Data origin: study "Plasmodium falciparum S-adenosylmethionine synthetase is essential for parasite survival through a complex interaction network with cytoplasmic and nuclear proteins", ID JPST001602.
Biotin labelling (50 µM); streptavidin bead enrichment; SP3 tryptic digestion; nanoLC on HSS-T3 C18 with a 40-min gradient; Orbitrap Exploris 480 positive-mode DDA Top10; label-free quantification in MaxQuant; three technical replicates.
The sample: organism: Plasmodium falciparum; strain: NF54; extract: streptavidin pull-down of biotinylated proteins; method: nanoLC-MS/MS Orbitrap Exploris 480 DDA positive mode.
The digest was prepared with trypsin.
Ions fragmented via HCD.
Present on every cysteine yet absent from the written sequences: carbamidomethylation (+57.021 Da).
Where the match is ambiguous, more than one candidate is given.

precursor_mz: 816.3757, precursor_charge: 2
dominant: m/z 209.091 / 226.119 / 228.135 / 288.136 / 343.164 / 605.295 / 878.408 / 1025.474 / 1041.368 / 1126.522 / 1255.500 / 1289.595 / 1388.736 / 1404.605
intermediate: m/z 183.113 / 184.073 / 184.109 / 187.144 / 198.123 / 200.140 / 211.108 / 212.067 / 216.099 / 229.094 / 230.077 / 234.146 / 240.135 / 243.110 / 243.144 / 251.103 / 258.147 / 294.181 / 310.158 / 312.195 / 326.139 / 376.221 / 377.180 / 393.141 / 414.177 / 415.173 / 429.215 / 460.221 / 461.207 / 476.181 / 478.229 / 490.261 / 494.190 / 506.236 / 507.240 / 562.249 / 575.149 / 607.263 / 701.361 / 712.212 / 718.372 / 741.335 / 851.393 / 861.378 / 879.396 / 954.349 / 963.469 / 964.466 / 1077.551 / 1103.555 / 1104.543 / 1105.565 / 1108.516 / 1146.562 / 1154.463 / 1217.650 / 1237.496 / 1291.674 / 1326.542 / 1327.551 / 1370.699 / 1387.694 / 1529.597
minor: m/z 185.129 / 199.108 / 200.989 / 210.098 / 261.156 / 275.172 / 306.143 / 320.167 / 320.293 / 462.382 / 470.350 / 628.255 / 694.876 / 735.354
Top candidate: LNDYTFCLDNTQK
Chance of being right: 99%
Formula: C70H106N18O25S; Matched intensity: 38%; Cleavages seen: 10 of 12
Peak assignments: 200.140 = a2, 211.108 = b2-NH3, 228.135 = b2, 258.147 = y2-NH3, 275.172 = y2, 326.139 = b3-NH3, 343.164 = b3, 376.221 = y3, 393.141 = int. NDY, 490.261 = y4, 494.190 = int. NDYT, 605.295 = y5, 607.263 = b5, 718.372 = y6, 861.378 = y7-NH3, 878.408 = y7, 1025.474 = y8, 1108.516 = y9-H2O, 1126.522 = y9, 1289.595 = y10, 1404.605 = y11